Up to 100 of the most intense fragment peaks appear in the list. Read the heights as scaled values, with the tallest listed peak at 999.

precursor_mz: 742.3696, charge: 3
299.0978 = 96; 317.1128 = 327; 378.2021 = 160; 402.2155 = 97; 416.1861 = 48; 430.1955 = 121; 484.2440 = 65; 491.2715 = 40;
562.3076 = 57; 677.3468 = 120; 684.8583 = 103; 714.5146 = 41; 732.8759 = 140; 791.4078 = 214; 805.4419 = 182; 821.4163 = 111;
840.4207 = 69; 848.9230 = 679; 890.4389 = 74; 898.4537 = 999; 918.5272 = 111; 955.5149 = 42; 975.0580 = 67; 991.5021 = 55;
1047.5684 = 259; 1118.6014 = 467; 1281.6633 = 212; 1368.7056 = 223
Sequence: DSNIVDVNSYAELKDAISSGK
Probability correct: 99%
Modifications: none; Molecular formula: C94H153N25O37; Calculated mass: 2224.0859 Da; Intensity explained: 87%; Cleavages seen: 12 of 20; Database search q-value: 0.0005; Residues the ladder does not order: D1-N3, V7-N8, D15-I17, S18-K21
Peak labels: 299.0978 -> b3-H2O+, 317.1128 -> b3+, 378.2021 -> y4+, 430.1955 -> b4+, 677.3468 -> y7+, 684.8583 -> y13++, 732.8759 -> y14-H2O++, 791.4078 -> y15++, 805.4419 -> y8+, 840.4207 -> y16-NH3++, 848.9230 -> y16++, 898.4537 -> y17++, 918.5272 -> y9+, 1047.5684 -> y10+, 1118.6014 -> y11+, 1281.6633 -> y12+, 1368.7056 -> y13+

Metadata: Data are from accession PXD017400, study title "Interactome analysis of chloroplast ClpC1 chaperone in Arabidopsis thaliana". Sample species: Arabidopsis thaliana. Sample conditions: material: rosette leaf, StrepTactin affinity eluate. The proteins had been digested by trypsin. Source instrument: Q Exactive.